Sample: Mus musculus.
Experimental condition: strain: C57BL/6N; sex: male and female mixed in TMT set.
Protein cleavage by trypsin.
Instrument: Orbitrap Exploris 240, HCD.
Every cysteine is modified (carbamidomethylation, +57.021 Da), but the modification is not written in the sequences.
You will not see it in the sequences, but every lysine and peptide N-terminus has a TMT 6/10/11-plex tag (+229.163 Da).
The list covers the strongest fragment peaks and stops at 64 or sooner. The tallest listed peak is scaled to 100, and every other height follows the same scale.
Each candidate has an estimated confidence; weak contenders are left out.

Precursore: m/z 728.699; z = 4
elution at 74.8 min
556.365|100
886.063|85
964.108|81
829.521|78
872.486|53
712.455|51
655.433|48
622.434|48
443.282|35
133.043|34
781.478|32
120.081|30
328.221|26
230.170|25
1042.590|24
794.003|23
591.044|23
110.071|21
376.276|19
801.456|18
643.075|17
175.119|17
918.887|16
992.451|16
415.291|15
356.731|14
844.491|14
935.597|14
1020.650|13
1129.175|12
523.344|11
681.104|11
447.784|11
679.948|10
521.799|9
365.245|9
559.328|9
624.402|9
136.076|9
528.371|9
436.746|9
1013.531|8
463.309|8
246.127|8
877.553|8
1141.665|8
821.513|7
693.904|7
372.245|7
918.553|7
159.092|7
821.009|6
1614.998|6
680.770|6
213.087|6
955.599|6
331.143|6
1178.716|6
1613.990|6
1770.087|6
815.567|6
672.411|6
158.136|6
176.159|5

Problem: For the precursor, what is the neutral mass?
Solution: 2910.767 Da, which is the difference m/z − 1.00728 multiplied by 4.

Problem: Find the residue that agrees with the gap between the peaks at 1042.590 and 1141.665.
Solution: Peak-to-peak difference 99.075; matches valine (V), residue mass 99.068.

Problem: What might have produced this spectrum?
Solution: AAAIVGCIGVIAEVDKAALVKR 99%

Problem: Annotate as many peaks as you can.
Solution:
175.12: y1+
815.57: y5+
622.43: y7++
415.29: y7+++
679.95: y8++
794.00: y10++
829.52: y11++
886.06: y12++
591.04: y12+++
935.60: y13++
964.11: y14++
643.08: y14+++
1020.65: y15++
680.77: y15+++
1129.18: y17++
1178.72: y18++
372.25: b2+
443.28: b3+
556.37: b4+
655.43: b5+
712.46: b6+
872.49: b7+
1042.59: b9+
1141.67: b10+
821.01: y11-NH3++
877.55: y12-NH3++
955.60: y14-NH3++
528.37: a4+
844.49: a7+
331.14: int GCI
133.04: imm(C(cam))
230.17: intact tag
681.10: y15+++ iso1
821.51: y11-NH3++ iso1

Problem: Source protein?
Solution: Urocanate hydratase (Uroc1, Q8VC12), residues 259 to 280.

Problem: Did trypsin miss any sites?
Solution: 2 missed: after K16 and K21.

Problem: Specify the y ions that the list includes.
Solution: y1, y5, y7, y8, y10, y11, y12, y13, y14, y15, y17 and y18.